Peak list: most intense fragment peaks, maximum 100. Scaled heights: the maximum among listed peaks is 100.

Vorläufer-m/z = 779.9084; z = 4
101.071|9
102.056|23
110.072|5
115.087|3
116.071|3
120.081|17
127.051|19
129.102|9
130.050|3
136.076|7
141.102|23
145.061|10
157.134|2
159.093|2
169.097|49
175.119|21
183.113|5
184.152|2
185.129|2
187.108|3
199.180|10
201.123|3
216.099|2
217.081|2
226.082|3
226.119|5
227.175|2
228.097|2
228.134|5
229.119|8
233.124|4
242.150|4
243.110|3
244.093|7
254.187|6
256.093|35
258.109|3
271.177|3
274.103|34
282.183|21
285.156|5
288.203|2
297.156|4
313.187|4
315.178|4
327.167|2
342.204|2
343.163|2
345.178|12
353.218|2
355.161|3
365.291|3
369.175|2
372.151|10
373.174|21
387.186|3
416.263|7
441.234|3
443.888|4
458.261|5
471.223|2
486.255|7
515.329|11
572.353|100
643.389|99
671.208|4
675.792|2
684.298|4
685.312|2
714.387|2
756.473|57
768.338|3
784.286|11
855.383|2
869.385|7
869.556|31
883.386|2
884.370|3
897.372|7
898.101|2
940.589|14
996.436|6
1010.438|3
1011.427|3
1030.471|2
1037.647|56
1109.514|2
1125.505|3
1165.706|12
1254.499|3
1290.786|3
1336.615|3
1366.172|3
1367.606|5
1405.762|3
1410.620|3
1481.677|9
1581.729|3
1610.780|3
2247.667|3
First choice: GSEVILDEEC[Carbamidomethyl]HIVQNEVGAPAIIAGVQLR
Reliability: very strong, 99%
Also possible: n/a
PTMs: carbamidomethylation on C10; Chemical formula: C134H222N38O45S; Share of listed intensity explained: 79%; Backbone bonds with an ion: 15 of 28; Order not shown by the fragments: G1-S2, L6-V17, G18-A19
Fragment ions: {"175.12": "y1", "288.20": "y2", "416.26": "y3", "515.33": "y4", "572.35": "y5", "643.39": "y6", "756.47": "y7", "869.56": "y8", "940.59": "y9", "1037.65": "y10", "1165.71": "y12", "145.06": "b2", "274.10": "b3", "373.17": "b4", "486.26": "b5", "271.18": "y2-NH3", "127.05": "b2-H2O", "256.09": "b3-H2O", "355.16": "b4-H2O", "345.18": "a4", "458.26": "a5", "141.10": "internal AP-CO", "157.13": "internal AI-CO", "169.10": "internal AP", "185.13": "internal AI", "199.18": "internal IL-CO", "201.12": "internal EV-CO", "216.10": "internal NE-CO", "217.08": "internal SE", "226.08": "internal NE-H2O", "226.12": "internal GAP", "227.18": "internal IL", "228.13": "internal VQ", "229.12": "internal EV", "242.15": "internal QL", "243.11": "internal QN", "244.09": "internal NE", "282.18": "internal PAI", "285.16": "internal GVQ", "297.16": "internal GAPA", "342.20": "internal EVI", "343.16": "internal NEV", "353.22": "internal APAI", "372.15": "internal QNE", "471.22": "internal VQNE", "101.07": "immonium Q", "102.06": "immonium E", "110.07": "immonium H"}

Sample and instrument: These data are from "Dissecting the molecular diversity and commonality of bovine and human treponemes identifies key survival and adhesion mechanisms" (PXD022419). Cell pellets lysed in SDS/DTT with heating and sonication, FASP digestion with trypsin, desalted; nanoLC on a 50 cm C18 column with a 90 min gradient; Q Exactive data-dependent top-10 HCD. Sample conditions: material: cell pellet. Proteolysis was carried out with trypsin. Measurements were performed with Q Exactive as the instrument.